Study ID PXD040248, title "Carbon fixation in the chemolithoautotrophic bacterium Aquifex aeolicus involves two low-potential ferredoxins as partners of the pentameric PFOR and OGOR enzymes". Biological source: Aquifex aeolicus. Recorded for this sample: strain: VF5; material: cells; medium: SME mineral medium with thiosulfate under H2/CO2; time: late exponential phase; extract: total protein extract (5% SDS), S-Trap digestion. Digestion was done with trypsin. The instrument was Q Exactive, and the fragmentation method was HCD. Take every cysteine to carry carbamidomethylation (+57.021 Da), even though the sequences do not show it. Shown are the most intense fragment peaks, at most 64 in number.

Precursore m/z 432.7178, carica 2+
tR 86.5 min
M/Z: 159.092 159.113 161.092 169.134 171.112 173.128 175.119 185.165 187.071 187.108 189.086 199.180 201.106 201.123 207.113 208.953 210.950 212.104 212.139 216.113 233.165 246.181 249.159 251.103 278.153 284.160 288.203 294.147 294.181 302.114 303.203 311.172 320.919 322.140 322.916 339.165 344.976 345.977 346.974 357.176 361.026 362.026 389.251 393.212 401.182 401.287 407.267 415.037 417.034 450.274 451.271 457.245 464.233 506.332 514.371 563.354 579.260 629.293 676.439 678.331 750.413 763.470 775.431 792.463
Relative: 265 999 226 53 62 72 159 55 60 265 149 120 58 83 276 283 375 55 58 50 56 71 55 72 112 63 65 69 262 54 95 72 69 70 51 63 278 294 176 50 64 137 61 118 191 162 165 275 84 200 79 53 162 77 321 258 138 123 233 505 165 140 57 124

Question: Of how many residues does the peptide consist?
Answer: The peptide has 7 residues.

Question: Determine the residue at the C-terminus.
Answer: K = lysine.

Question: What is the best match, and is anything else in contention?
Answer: SVVDWMK
P(correct): 0.95

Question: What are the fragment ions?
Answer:
* 159.092 = imm W
* 159.113 = a2
* 187.108 = b2
* 278.153 = y2
* 401.182 = internal VDW
* 464.233 = y3
* 579.260 = y4
* 678.331 = y5
Probable co-eluting peptide: TSILFGVK/2 at m/z 432.76, with b2 189.086, y2 246.181, y3 303.203, y4 450.274, y5 563.354, y6 676.439, y7 763.470